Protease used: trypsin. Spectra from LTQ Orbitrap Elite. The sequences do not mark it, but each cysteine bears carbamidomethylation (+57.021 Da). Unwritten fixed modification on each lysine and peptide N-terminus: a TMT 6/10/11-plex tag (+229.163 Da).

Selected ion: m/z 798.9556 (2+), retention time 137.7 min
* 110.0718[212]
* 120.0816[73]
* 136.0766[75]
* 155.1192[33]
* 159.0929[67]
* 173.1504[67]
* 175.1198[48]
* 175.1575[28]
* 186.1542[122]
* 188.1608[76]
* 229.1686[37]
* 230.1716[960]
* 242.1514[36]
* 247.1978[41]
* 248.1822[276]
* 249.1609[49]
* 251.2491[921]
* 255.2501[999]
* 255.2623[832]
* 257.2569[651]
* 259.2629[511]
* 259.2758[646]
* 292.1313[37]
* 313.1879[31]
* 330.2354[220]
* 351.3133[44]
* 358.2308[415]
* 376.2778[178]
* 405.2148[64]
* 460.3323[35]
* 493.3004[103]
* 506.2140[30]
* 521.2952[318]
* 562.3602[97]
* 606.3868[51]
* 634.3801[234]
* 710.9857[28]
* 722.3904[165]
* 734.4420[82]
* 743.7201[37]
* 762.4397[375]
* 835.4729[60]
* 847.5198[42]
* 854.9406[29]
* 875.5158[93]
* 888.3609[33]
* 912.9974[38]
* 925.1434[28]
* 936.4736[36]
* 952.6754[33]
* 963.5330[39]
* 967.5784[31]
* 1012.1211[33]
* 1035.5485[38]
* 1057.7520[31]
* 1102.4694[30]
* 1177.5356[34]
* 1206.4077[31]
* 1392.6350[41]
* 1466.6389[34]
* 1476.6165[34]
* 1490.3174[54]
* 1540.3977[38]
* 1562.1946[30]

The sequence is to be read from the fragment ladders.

A neutral mass of 1595.897 Da follows from the precursor at m/z 798.9556 with charge 2+.

y ladder, read from the C-terminal end, beginning with water plus a proton (19.018):
y1 376.2778: +357.2600 = K(+229.16)
y2 562.3602: +186.0824 = W
y3 722.3904: +160.0302 = C(+57.02)
y4 835.4729: +113.0825 = L/I
y5 963.5330: +128.0601 = Q
Remaining mass between the last y ion and MH+: 633.37 = a gap (residues unknown)

b fragments, read from the N-terminus, starting with one proton (1.007):
b1 358.2308: +357.2235 = Q with the terminal +229.16
b2 521.2952: +163.0644 = Y
b3 634.3801: +113.0849 = L/I
b4 762.4397: +128.0596 = Q
b5 875.5158: +113.0761 = L/I
b6 1035.5485: +160.0327 = C(+57.02)
What is left from the last b ion to MH+ less water: 543.34 = a gap that may be K(+229.16) + W (this step gives no order)

Assigned peptide QYLQICWK, theoretical mass 1595.890 Da. Caveat: nothing in these steps tells L from I.

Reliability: 0.99
Fragment matches: 376.2778 -> y1, 562.3602 -> y2, 722.3904 -> y3, 835.4729 -> y4, 963.5330 -> y5, 358.2308 -> b1, 521.2952 -> b2, 634.3801 -> b3, 762.4397 -> b4, 875.5158 -> b5, 1035.5485 -> b6, 330.2354 -> a1, 493.3004 -> a2, 606.3868 -> a3, 734.4420 -> a4, 405.2148 -> internal YLQ, 136.0766 -> imm(Y), 159.0929 -> imm(W), 230.1716 -> intact tag